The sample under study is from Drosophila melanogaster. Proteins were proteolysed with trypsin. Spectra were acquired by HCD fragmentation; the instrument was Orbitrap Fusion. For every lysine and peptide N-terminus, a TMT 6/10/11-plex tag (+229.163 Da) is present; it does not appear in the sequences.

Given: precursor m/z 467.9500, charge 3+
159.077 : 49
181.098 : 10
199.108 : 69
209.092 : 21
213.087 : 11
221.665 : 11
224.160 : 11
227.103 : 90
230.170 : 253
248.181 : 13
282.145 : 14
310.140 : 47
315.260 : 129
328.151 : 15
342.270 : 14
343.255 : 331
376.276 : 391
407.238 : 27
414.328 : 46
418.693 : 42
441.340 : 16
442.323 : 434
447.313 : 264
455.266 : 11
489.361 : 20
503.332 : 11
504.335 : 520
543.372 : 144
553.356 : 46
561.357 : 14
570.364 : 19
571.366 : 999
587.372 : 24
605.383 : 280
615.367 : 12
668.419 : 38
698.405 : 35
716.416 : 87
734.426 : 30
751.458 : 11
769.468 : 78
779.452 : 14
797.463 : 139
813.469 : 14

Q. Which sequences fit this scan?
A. IVEPETGAK - 0.99

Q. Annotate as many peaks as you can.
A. 159.077 is internal-TG, 199.108 is internal-EP-CO, 209.092 is internal-EP-H2O, 224.160 is y2++, 227.103 is internal-EP, 230.170 is tag ion, 310.140 is internal-PET-H2O, 315.260 is a1+, 328.151 is internal-PET, 343.255 is b1+, 376.276 is y1+, 407.238 is y6-H2O++, 414.328 is a2+, 442.323 is b2+, 447.313 is y2+, 504.335 is y3+, 543.372 is a3+, 553.356 is b3-H2O+, 571.366 is b3+, 587.372 is y4-H2O+, 605.383 is y4+, 668.419 is b4+, 716.416 is y5-H2O+, 734.426 is y5+, 769.468 is a5+, 779.452 is b5-H2O+, 797.463 is b5+, 813.469 is y6-H2O+

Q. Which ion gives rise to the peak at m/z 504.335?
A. The signal at m/z 504.335 corresponds to y3+, namely the last 3 residues (GAK), charge 1+.

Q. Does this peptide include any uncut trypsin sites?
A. There are none.

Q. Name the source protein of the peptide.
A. Lon protease homolog, mitochondrial (Lon, Q7KUT2), residues 290 to 298.